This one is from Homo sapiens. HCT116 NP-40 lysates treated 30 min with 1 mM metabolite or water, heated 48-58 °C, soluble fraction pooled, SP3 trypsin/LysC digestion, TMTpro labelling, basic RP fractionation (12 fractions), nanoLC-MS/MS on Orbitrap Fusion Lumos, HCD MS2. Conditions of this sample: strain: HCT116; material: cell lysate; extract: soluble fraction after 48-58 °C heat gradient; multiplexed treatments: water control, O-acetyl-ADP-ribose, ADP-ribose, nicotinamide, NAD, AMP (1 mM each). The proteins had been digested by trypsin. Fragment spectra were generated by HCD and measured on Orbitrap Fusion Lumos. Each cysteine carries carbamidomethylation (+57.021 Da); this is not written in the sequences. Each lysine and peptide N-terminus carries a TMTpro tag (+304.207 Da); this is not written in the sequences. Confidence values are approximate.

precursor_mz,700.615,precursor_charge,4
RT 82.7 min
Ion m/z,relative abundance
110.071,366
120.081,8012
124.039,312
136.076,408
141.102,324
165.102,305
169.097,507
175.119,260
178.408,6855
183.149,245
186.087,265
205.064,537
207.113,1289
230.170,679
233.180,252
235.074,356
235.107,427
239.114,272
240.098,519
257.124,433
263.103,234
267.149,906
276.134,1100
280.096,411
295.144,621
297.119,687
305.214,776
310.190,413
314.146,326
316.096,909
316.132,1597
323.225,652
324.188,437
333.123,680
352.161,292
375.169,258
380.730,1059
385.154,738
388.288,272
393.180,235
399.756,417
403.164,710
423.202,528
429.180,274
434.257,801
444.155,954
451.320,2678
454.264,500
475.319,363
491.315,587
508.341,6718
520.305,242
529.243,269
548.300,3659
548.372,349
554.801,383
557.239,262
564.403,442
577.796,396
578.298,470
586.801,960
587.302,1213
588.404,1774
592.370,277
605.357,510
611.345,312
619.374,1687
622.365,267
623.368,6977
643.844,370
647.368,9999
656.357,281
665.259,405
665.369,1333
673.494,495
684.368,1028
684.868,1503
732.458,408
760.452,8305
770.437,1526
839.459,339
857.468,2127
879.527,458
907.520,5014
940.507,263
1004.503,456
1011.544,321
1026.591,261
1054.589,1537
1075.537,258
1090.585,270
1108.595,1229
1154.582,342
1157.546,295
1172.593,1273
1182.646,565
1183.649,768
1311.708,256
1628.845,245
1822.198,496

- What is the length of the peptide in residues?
  Number of residues: 19.

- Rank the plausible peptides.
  {"ENVIFFQQGM(+15.99)LPAM(+15.99)SFDGK": 0.99}

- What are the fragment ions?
  y1 = 451.320 | y2 = 508.341 | y3 = 623.368 | y4 = 770.437 | y5 = 857.468 | y6 = 1004.503 | y7 = 1075.537 | y8 = 1172.593 | y8^2 = 586.801 | b1 = 434.257 | b2 = 548.300 | b3 = 647.368 | b4 = 760.452 | b5 = 907.520 | b6 = 1054.589 | b7 = 1182.646 | y2-NH3 = 491.315 | y3-H2O = 605.357 | y5-H2O = 839.459 | y6-CH4SO = 940.507 | y7-CH4SO = 1011.544 | y8-CH4SO = 1108.595 | y8-H2O = 1154.582 | y8-CH4SO^2 = 554.801 | y8-H2O^2 = 577.796 | a2 = 520.305 | a3 = 619.374 | a4 = 732.458 | a5 = 879.527 | a6 = 1026.591 | internal PA-CO = 141.102 | internal PA = 169.097 | internal QG = 186.087 | internal GM(+15.99) = 205.064 | internal SF-CO = 207.113 | internal M(+15.99)S = 235.074 | internal SF = 235.107 | internal QQ = 257.124 | internal FD = 263.103 | internal FF-CO = 267.149 | internal FQ = 276.134 | internal FF = 295.144 | internal QQG = 314.146 | internal PAM(+15.99) = 316.132 | internal QGM(+15.99) = 333.123 | internal PAM(+15.99)S = 403.164 | internal FFQ = 423.202 | internal PAM(+15.99)SFD = 665.259 | F immonium = 120.081 | tag ion = 305.214 | y8-H2O^2+i = 578.298 | y8^2+i = 587.302 | b7+i = 1183.649

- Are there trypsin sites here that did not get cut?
  No missed sites.